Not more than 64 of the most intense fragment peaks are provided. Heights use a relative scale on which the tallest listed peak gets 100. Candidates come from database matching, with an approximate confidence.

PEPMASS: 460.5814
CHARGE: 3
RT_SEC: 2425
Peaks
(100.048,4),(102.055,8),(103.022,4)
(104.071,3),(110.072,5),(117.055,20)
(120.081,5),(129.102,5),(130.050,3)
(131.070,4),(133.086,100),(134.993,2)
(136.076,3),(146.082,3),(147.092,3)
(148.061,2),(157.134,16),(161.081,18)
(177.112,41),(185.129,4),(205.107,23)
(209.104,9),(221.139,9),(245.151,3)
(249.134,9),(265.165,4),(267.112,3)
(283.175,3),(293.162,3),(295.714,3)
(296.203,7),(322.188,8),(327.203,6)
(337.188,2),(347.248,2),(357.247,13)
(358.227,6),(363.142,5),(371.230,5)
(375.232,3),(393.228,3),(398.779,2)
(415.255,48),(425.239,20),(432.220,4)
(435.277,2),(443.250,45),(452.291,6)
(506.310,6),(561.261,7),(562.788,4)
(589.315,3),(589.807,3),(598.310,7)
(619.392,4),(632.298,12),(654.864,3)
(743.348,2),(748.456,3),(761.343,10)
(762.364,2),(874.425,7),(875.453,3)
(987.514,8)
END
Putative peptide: ALAHLLEAERQE
Confidence: 0.99
PTMs: none
Chemical formula: C59H98N18O20
Explained intensity: 18%
Bonds covered: 9 of 11
Protein's organism: Homo sapiens
Assignments:
102.055,E immonium
110.072,H immonium
130.050,y1-H2O
148.061,y1
157.134,a2
185.129,b2
393.228,b4
432.220,y3
506.310,b5
561.261,y4
562.788,y9++
598.310,y10++
619.392,b6
632.298,y5
761.343,y6
874.425,y7
987.514,y8

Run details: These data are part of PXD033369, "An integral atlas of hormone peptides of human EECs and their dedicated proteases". The biological source of the sample is Homo sapiens. Sample details: genotype: wild type. Protease: none. The experiment used Orbitrap Exploris 480 as its mass spectrometer.